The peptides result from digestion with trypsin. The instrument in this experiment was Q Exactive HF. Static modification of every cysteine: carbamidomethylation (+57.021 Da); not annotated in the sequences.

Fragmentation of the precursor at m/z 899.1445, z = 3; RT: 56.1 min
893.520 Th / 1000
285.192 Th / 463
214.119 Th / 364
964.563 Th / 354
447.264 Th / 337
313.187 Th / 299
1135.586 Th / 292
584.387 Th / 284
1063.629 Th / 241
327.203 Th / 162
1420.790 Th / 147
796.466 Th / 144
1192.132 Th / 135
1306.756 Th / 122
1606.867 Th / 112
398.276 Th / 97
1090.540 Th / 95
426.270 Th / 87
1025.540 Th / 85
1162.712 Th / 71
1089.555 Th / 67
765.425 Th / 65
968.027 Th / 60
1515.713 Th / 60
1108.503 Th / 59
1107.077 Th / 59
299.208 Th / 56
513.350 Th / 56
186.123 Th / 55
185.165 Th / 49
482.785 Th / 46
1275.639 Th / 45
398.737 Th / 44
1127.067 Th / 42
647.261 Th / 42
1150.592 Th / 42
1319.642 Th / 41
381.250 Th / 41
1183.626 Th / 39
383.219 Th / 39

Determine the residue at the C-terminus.
Residue: lysine (K).

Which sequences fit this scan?
VGGVIGYDNTLWNGSVVAPPDAPLRK
Assignment confidence: 99%

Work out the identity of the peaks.
186.123 a3; 214.119 b3; 285.192 a4; 313.187 b4; 327.203 internal-GGVI; 398.276 a5; 398.737 y7++; 426.270 b5; 447.264 y8++; 482.785 y9++; 513.350 y4; 584.387 y5; 796.466 y7; 893.520 y8; 964.563 y9; 968.027 y18++; 1025.540 y19++; 1063.629 y10; 1089.555 b11; 1107.077 y20++; 1127.067 y21-NH3++; 1135.586 y21++; 1183.626 y22-NH3++; 1192.132 y22++; 1275.639 b12; 1306.756 y13; 1420.790 y14; 1515.713 b15-H2O; 1606.867 y15

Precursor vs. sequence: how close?
The calculated value is m/z 899.1449, and the resulting error is -0.5 ppm.

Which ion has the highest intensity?
The signal at m/z 893.520 corresponds to y8, namely the last 8 residues (PPDAPLRK), charge 1+.

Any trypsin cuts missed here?
1, after R25.

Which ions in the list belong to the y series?
y4, y5, y7, y8, y9, y10, y13, y14, y15, y18, y19, y20, y21 and y22.